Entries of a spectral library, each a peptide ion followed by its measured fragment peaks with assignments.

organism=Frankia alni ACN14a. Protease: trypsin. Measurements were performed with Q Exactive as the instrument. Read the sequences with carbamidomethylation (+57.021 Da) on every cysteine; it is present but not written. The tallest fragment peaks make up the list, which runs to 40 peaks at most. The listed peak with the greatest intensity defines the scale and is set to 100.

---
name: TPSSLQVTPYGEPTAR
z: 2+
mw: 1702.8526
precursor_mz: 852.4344
peaks:
- {mz: 890.437, intensity: 100, label: "y8"}
- {mz: 991.484, intensity: 80, label: "y9"}
- {mz: 1090.553, intensity: 54, label: "y10"}
- {mz: 1218.613, intensity: 45, label: "y11"}
- {mz: 444.257, intensity: 28, label: "y4"}
- {mz: 468.245, intensity: 21, label: "b5-18"}
- {mz: 199.108, intensity: 17, label: "b2"}
- {mz: 614.315, intensity: 16, label: "b6"}
- {mz: 355.161, intensity: 15, label: "b4-18"}
- {mz: 1331.699, intensity: 13, label: "y12"}
- {mz: 596.304, intensity: 13, label: "b6-18"}
- {mz: 947.459, intensity: 12}
- {mz: 1505.760, intensity: 12, label: "y14"}
- {mz: 373.172, intensity: 12, label: "b4"}
- {mz: 171.113, intensity: 12, label: "a2"}
- {mz: 713.383, intensity: 11, label: "b7"}
- {mz: 1201.590, intensity: 11, label: "y11-17"}
- {mz: 1418.732, intensity: 11, label: "y13"}
- {mz: 513.266, intensity: 11, label: "PSSLQ internal"}
- {mz: 458.261, intensity: 10, label: "a5"}
- {mz: 486.258, intensity: 9, label: "b5"}
- {mz: 175.119, intensity: 9, label: "y1"}
- {mz: 630.321, intensity: 8, label: "y6"}
- {mz: 503.283, intensity: 7}
- {mz: 695.374, intensity: 7, label: "b7-18"}
- {mz: 286.139, intensity: 7, label: "b3"}
- {mz: 337.150, intensity: 6}
- {mz: 268.129, intensity: 6, label: "b3-18"}
- {mz: 254.113, intensity: 6, label: "PSS-18 internal"}
- {mz: 796.424, intensity: 6, label: "b8-18"}
- {mz: 367.199, intensity: 6}
- {mz: 1419.709, intensity: 5}
- {mz: 793.390, intensity: 5, label: "y7"}
- {mz: 242.150, intensity: 5, label: "LQ internal"}
- {mz: 612.338, intensity: 5, label: "PSSLQV internal"}
- {mz: 272.124, intensity: 5, label: "PSS internal"}
- {mz: 385.205, intensity: 5, label: "PSSL internal"}
- {mz: 843.427, intensity: 5, label: "precursor-18^2"}
- {mz: 329.184, intensity: 5, label: "SLQ internal"}
- {mz: 427.231, intensity: 4, label: "y4-17"}
Chance of being right: 0.99

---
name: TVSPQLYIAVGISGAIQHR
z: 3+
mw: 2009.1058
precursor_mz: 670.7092
peaks:
- {mz: 173.129, intensity: 100, label: "a2"}
- {mz: 768.411, intensity: 64, label: "y7"}
- {mz: 938.517, intensity: 64, label: "y9"}
- {mz: 854.485, intensity: 37}
- {mz: 1108.623, intensity: 36, label: "y11"}
- {mz: 201.123, intensity: 35, label: "b2"}
- {mz: 681.379, intensity: 30, label: "y6"}
- {mz: 1037.586, intensity: 24, label: "y10"}
- {mz: 226.119, intensity: 23, label: "PQ internal"}
- {mz: 339.203, intensity: 18, label: "PQL internal"}
- {mz: 1221.707, intensity: 17, label: "y12"}
- {mz: 627.358, intensity: 16}
- {mz: 175.119, intensity: 15, label: "y1"}
- {mz: 967.570, intensity: 14}
- {mz: 442.278, intensity: 12}
- {mz: 1384.772, intensity: 12, label: "y13"}
- {mz: 440.236, intensity: 12, label: "y3"}
- {mz: 426.235, intensity: 12, label: "SPQL internal"}
- {mz: 384.709, intensity: 12, label: "y7^2"}
- {mz: 249.160, intensity: 12, label: "LY-28 internal"}
- {mz: 881.495, intensity: 11, label: "y8"}
- {mz: 213.160, intensity: 11}
- {mz: 589.295, intensity: 11}
- {mz: 502.266, intensity: 11, label: "PQLY internal"}
- {mz: 686.386, intensity: 10, label: "PQLYIA internal"}
- {mz: 1130.630, intensity: 10}
- {mz: 773.419, intensity: 10}
- {mz: 553.319, intensity: 10, label: "y4"}
- {mz: 288.155, intensity: 9, label: "b3"}
- {mz: 277.155, intensity: 9, label: "LY internal"}
- {mz: 797.463, intensity: 8}
- {mz: 312.178, intensity: 8, label: "y2"}
- {mz: 185.165, intensity: 8}
- {mz: 313.150, intensity: 7, label: "SPQ internal"}
- {mz: 702.383, intensity: 7}
- {mz: 615.350, intensity: 7, label: "PQLYI internal"}
- {mz: 624.359, intensity: 7, label: "y5"}
- {mz: 376.223, intensity: 7}
- {mz: 969.538, intensity: 7}
- {mz: 842.476, intensity: 6}
Chance of being right: 0.99